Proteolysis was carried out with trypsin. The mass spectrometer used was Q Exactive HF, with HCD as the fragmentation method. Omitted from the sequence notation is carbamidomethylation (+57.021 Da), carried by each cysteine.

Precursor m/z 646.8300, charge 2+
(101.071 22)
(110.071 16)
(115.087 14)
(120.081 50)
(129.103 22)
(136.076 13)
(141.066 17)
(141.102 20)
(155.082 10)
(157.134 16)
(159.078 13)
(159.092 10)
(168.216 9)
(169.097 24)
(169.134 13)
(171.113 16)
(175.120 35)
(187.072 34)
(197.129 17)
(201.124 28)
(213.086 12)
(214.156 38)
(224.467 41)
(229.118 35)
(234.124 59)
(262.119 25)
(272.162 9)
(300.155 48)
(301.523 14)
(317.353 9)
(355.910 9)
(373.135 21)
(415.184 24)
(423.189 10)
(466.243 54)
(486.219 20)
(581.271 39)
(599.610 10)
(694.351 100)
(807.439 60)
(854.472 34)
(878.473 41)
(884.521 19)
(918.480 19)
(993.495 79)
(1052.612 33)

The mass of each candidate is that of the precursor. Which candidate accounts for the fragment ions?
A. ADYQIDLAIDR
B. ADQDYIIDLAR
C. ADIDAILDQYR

Final answer: C, ADIDAILDQYR.

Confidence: 0.99
Matched peaks: y5 at 694.351 | y8 at 993.495 | y6 at 807.439 | y3 at 466.243 | b3 at 300.155 | y7 at 878.473 | y4 at 581.271 | y1 at 175.120 | int DI at 229.118 | b2 at 187.072 | int DI-CO at 201.124 | b4 at 415.184 | imm(Q) at 101.071 | b5 at 486.219 | imm(Y) at 136.076 | a2 at 159.078 | a3 at 272.162